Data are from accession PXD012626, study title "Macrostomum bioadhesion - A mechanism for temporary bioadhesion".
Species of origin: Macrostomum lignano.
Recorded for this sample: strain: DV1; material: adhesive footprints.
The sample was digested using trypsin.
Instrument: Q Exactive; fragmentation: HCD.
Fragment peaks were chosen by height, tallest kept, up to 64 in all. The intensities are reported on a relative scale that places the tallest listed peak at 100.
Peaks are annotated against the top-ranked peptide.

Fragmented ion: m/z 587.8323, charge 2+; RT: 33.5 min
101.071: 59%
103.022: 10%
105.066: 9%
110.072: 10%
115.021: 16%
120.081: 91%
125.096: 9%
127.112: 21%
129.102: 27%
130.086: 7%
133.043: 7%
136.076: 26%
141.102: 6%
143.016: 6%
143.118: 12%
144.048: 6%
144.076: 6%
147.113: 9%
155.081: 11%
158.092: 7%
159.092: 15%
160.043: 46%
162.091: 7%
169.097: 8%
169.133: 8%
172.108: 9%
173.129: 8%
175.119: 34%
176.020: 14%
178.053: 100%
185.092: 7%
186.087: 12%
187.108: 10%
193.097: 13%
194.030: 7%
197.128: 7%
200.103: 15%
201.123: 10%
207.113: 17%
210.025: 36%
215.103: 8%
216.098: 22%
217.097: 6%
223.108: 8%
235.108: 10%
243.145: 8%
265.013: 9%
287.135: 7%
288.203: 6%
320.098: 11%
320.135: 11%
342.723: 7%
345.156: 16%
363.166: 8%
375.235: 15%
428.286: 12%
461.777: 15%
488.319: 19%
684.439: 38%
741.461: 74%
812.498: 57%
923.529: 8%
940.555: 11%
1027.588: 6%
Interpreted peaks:
mz,ion
175.119,y1
288.203,y2
375.235,y3
488.319,y4
684.439,y6
342.723,y6++
741.461,y7
812.498,y8
940.555,y9
1027.588,y10
235.108,b2
363.166,b3
158.092,y1-NH3
923.529,y9-NH3
461.777,y9-H2O++
217.097,b2-H2O
345.156,b3-H2O
207.113,a2
287.135,SQA internal
101.071,immonium Q
120.081,immonium F
Matches:
- FSQAGPVLSIR: 0.99
Mods: none; Molecular formula: C53H87N15O15; Calculated mass: 1173.6506 Da; Backbone bonds with an ion: 9 of 10; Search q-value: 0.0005; Neutral mass: 1173.650 Da